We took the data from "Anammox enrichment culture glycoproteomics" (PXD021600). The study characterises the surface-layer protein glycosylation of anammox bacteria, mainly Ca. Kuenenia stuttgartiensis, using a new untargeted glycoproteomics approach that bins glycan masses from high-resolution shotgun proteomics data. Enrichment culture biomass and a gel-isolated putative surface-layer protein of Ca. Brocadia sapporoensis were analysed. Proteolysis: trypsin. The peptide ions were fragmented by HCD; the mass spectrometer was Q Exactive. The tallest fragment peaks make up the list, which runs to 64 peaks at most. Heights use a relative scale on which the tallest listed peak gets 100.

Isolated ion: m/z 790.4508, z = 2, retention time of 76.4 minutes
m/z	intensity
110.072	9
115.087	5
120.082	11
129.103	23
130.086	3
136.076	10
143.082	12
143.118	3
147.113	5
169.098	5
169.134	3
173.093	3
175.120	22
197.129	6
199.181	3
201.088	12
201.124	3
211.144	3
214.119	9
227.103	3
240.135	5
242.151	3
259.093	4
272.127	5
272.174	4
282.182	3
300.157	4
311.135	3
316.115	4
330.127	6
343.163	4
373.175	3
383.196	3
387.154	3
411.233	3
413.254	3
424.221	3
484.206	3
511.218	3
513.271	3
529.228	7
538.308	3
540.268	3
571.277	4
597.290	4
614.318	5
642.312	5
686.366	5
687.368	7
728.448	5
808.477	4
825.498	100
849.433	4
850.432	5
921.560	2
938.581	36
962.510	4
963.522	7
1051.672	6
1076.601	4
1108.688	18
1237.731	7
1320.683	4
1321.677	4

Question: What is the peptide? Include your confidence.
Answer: {"AAAEEGILPGGGVGLIR": "high"}

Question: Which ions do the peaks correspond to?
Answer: 115.087 is a2; 143.082 is b2; 173.093 is internal AE-CO; 175.120 is y1; 201.088 is internal AE; 211.144 is internal LP; 214.119 is b3; 259.093 is internal EE; 272.127 is internal AAE; 300.157 is internal EGI; 316.115 is internal EEG; 343.163 is b4; 387.154 is internal AEEG; 413.254 is y9++; 511.218 is b6-H2O; 529.228 is b6; 614.318 is a7; 642.312 is b7; 728.448 is y8; 808.477 is y9-NH3; 825.498 is y9; 921.560 is y10-NH3; 938.581 is y10; 1051.672 is y11; 1108.688 is y12; 1237.731 is y13

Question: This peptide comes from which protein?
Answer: Chaperonin GroEL (groEL, Q1PZK4, Kuenenia stuttgartiensis), residues 405 to 421.

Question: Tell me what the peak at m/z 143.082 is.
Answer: At m/z 143.082 the ion is b2, which denotes the first 2 residues (AA), charge 1+.